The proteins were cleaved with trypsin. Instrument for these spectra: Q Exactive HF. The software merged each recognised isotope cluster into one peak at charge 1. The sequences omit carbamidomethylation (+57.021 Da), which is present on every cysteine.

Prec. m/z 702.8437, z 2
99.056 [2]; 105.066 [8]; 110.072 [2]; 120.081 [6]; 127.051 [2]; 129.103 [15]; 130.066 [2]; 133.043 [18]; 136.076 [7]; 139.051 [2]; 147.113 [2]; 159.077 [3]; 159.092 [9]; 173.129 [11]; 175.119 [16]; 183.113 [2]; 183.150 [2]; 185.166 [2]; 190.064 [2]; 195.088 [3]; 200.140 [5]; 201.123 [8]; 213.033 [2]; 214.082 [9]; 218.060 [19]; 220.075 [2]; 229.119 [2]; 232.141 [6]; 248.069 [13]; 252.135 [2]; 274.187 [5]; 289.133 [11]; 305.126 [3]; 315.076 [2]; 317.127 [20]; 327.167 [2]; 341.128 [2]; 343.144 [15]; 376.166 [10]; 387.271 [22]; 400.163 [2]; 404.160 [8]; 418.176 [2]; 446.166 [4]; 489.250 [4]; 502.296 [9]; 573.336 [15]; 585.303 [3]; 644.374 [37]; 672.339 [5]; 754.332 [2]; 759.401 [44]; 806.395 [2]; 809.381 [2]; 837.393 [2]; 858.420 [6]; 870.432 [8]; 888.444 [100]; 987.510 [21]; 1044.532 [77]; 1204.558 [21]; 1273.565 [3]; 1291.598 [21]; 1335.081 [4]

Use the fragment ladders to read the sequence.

Precursor m/z 702.8437 at 2+ works out to 1403.673 Da neutral mass.

Start at 19.018 (water plus a proton) and follow the y series from the C-terminus:
y1 175.119: +156.101 = R
y2 274.187: +99.068 = V
y3 387.271: +113.084 = L/I
y4 502.296: +115.025 = D
y5 573.336: +71.040 = A
y6 644.374: +71.038 = A
y7 759.401: +115.027 = D
y8 888.444: +129.043 = E
y9 987.510: +99.066 = V
y10 1044.532: +57.022 = G
y11 1204.558: +160.026 = C(+57.02)
y12 1291.598: +87.040 = S
Going from the last y ion to the whole peptide (MH+): 113.08 = L/I

b ladder as read from the N-terminus, with a proton (1.007) as the base:
b2 201.123: +200.116 = maybe L/I + S, or T + V; order not shown
b4 418.176: +217.053 = maybe C(+57.02) + G; order not shown

The spectrum is assigned to ISCGVEDAADLVR, calculated mass 1403.671 Da. Caveat: nothing in these steps tells L from I.

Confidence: secure
Fragment matches: 175.12 y1 | 274.19 y2 | 387.27 y3 | 502.30 y4 | 573.34 y5 | 644.37 y6 | 759.40 y7 | 888.44 y8 | 987.51 y9 | 1044.53 y10 | 1204.56 y11 | 1291.60 y12 | 201.12 b2 | 418.18 b4 | 870.43 y8-18 | 183.11 b2-18 | 343.14 b3-18 | 400.16 b4-18 | 173.13 a2 | 190.06 int(CG-28) | 218.06 int(CG) | 220.08 int(SC-28) | 229.12 int(VE) | 248.07 int(SC) | 317.13 int(CGV) | 404.16 int(SCGV) | 133.04 imm. C(cam)